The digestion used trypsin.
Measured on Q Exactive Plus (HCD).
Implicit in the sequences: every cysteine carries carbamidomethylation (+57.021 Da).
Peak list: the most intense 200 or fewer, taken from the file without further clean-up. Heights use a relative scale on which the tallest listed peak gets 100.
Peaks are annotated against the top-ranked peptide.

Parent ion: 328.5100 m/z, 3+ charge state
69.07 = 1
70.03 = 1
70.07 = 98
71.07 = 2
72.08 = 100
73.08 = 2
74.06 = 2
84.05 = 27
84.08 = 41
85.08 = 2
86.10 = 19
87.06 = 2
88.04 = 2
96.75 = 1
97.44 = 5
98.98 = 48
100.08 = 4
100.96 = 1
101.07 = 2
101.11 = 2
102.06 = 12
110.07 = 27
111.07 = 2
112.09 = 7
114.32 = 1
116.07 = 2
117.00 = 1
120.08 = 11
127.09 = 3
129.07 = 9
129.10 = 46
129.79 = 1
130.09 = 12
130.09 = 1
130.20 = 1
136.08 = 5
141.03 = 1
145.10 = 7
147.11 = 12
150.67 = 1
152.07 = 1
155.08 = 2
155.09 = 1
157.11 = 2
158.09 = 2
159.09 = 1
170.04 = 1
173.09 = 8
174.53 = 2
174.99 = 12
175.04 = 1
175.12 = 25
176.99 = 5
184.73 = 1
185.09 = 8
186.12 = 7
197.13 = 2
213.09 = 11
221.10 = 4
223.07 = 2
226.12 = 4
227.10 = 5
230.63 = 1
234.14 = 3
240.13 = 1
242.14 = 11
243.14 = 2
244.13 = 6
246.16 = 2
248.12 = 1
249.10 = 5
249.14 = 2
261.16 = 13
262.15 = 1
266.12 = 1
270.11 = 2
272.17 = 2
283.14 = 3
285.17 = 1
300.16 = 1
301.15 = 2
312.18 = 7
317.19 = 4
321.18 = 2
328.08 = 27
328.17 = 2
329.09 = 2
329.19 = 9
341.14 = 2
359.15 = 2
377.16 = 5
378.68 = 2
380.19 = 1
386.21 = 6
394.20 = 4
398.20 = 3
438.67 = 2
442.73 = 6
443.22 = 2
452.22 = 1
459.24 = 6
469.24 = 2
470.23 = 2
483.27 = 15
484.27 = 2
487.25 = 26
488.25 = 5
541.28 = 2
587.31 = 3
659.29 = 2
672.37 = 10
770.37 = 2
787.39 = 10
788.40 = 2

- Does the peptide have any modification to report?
  Negative.

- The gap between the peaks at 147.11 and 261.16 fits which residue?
  The step is 114.05; asparagine (N) has residue mass 114.04 and matches it.

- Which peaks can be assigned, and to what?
  147.11 y1+ +K, 74.06 y1++, 261.16 y2+ +N, 487.25 y4+ +PE, 244.13 y4++, 672.37 y6+ +GK, 787.39 y7+ +D, 394.20 y7++, 442.73 y8++ +P, 197.13 b2+ +VP, 249.14 b5++ +DGK, 129.10 y1-H2O+, 130.09 y1-NH3+, 243.14 y2-H2O+, 469.24 y4-H2O+, 470.23 y4-NH3+, 770.37 y7-NH3+, 240.13 b5-H2O++, 270.11 internal PDG, 301.15 internal DGK, 341.14 internal PEN, 398.20 internal PDGK, 70.07 immonium P, 72.08 immonium V, 84.05 immonium E-H2O, 84.08 immonium K-NH3, 87.06 immonium N, 88.04 immonium D, 101.11 immonium K, 102.06 immonium E, 71.07 immonium P 13C, 73.08 immonium V 13C, 85.08 immonium K-NH3 13C, 488.25 y4+ 13C, 788.40 y7+ 13C

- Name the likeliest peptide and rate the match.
  VPDGKPENK (prob. 99%)

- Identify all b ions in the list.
  b2 and b5.